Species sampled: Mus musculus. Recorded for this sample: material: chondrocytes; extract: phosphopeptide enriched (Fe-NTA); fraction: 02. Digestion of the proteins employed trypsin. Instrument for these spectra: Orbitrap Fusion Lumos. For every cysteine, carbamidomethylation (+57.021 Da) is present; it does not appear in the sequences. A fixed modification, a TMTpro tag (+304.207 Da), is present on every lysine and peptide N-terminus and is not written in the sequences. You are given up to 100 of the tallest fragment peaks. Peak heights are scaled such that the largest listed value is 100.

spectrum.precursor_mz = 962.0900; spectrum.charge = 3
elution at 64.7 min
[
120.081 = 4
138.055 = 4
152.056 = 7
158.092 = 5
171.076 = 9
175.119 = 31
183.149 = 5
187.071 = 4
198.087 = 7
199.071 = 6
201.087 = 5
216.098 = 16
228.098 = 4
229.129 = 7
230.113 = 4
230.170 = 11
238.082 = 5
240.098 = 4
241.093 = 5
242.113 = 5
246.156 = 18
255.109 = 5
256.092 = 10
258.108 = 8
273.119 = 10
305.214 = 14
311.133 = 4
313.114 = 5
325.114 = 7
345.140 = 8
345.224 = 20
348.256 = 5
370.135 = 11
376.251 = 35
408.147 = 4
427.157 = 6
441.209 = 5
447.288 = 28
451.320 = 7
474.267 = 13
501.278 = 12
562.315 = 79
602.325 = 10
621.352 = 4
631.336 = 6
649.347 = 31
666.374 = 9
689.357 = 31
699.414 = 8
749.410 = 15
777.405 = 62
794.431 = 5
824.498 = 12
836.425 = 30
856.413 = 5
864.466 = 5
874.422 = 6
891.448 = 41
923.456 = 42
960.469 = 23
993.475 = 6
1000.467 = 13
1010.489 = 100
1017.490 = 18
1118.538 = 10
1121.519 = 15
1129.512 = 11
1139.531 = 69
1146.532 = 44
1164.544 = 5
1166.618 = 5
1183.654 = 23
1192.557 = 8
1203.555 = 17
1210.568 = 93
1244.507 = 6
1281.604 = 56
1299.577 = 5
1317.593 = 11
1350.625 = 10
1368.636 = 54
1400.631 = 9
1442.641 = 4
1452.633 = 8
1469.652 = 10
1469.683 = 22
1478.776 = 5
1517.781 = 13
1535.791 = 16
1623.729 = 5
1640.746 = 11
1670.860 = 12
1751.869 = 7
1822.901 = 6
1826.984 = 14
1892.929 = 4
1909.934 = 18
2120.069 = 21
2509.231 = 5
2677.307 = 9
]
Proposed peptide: AADSQNS[+79.9663]GEGNTSAAESSFSQEVAR [secure]
Calculated mass: 2883.2481 Da
Matched intensity: 74%
Protein match: Nucleoprotein TPR (Tpr, F6ZDS4)
Measured neutral mass: 2883.248 Da
Assigned peaks:
  1010.49 y9
  1210.57 y11
  562.32 b3
  1139.53 y10
  777.41 b5
  1281.60 y12
  1368.64 y13
  1146.53 b9-H3PO4
  923.46 y8
  891.45 b6
  376.25 b1
  689.36 y6
  649.35 b4
  175.12 y1
  836.43 y7
  447.29 b2
  960.47 b7-H3PO4
  1469.68 y14
  345.22 y3
  1017.49 b8-H3PO4
  246.16 y2
  1203.56 b10-H3PO4
  216.10 int SQ
  1121.52 y10-H2O
  749.41 a5
  305.21 intact tag
  474.27 y4
  1640.75 y16
  1317.59 b11-H3PO4
  273.12 int GNT
  1350.63 y13-H2O
  602.33 y5
  258.11 int QE
  345.14 int SQE
  1192.56 y11-H2O
  229.13 y2-NH3
  198.09 int SQ-H2O
  1244.51 b9
  631.34 b4-H2O
  874.42 b6-NH3
  1623.73 y16-NH3
  158.09 y1-NH3
  348.26 a1
  255.11 int GNT-H2O
  201.09 int AE
  621.35 a4
  187.07 int AD
  120.08 immonium F
  230.11 int SAA
  240.10 int QE-H2O